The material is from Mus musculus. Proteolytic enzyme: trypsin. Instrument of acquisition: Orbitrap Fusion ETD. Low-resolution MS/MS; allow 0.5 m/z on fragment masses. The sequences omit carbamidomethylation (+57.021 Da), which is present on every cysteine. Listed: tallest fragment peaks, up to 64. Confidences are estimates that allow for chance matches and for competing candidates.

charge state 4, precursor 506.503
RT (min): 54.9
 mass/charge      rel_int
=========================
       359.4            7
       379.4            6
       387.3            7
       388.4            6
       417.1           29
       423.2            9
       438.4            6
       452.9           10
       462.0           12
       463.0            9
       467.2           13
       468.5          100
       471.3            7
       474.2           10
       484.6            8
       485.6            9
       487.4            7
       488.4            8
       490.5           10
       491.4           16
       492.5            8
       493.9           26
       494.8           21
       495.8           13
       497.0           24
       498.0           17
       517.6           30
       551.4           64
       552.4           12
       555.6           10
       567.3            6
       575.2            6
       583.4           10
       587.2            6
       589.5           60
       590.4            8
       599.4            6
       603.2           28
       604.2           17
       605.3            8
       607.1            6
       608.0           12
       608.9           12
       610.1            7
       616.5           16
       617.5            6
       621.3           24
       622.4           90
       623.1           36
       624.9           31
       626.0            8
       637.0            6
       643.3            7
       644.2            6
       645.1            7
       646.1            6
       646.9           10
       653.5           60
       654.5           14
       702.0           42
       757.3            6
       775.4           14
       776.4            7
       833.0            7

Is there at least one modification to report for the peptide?
No, none to report.

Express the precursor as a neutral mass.
2021.983 Da, found by subtracting 1.00728 from the m/z and multiplying the difference by 4.

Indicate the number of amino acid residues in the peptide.
It contains 19 residues.

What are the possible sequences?
- GTVTDFPGFDGRADAEVLR (prob. 0.99)

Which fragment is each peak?
m/z 462.0: b9++
m/z 468.5: y13+++
m/z 474.2: b5
m/z 493.9: y9++
m/z 517.6: y14+++
m/z 551.4: y10++
m/z 587.2: y5
m/z 589.5: y16+++
m/z 603.2: b6-H2O
m/z 621.3: b6
m/z 622.4: y17+++
m/z 624.9: y11++
m/z 653.5: y12++
m/z 702.0: y13++
m/z 757.3: b8-H2O
m/z 775.4: b8 or y14++
m/z 833.0: y15++

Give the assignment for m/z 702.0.
m/z 702.0 is due to y13++, that is, the last 13 residues (PGFDGRADAEVLR), charge 2+.

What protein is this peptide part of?
Annexin A5 (Anxa5, P48036), residues 5 to 23.